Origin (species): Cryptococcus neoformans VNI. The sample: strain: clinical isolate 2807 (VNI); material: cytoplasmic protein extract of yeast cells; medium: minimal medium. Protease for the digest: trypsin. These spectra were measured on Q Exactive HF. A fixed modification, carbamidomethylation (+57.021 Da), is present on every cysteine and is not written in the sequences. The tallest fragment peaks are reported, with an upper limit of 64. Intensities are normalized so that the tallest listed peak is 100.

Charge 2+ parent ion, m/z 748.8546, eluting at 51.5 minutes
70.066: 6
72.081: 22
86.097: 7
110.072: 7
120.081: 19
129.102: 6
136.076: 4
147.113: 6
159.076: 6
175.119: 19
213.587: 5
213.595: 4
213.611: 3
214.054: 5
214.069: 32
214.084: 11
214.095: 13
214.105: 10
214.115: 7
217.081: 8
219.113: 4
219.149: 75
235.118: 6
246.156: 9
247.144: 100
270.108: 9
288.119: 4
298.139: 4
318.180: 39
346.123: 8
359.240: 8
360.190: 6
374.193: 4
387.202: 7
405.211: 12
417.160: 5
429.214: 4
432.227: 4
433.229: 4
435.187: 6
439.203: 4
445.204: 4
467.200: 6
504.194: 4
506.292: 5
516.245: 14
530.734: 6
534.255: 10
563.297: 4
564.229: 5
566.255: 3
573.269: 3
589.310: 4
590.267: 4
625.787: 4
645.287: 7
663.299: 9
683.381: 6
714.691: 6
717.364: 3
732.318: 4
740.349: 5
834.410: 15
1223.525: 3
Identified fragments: 70.066 -> imm P, 72.081 -> imm V, 86.097 -> imm L/I, 120.081 -> imm F, 159.076 -> internal AS, 175.119 -> y1, 217.081 -> internal SE, 219.113 -> internal FA, 219.149 -> a2, 246.156 -> y2, 247.144 -> b2, 270.108 -> internal ASE-H2O, 288.119 -> internal ASE, 318.180 -> b3, 346.123 -> internal SEE, 359.240 -> y3, 374.193 -> y7^2+, 387.202 -> b4-H2O, 405.211 -> b4, 417.160 -> internal ASEE, 435.187 -> internal FASE, 516.245 -> b5-H2O, 534.255 -> b5, 563.297 -> y5, 573.269 -> internal PSGM(+15.99)LA, 590.267 -> y11^2+, 625.787 -> y12^2+, 645.287 -> b6-H2O, 663.299 -> b6, 683.381 -> y7-CH4SO, 732.318 -> b7-H2O, 740.349 -> precursor-NH3^2+, 834.410 -> y8
Candidates, best first:
1. VFASEESPSGM(+15.99)LAR (99%)
Mods: oxidation on M11
Elemental formula: C63H101N17O23S
Error: -2.0 ppm
Bonds covered: 10 of 13
From protein: Rho GDP-dissociation inhibitor (CNAG_03316, J9VPZ7)
Protein positions: 152-165
Species: Cryptococcus neoformans
Measured neutral mass: 1495.695 Da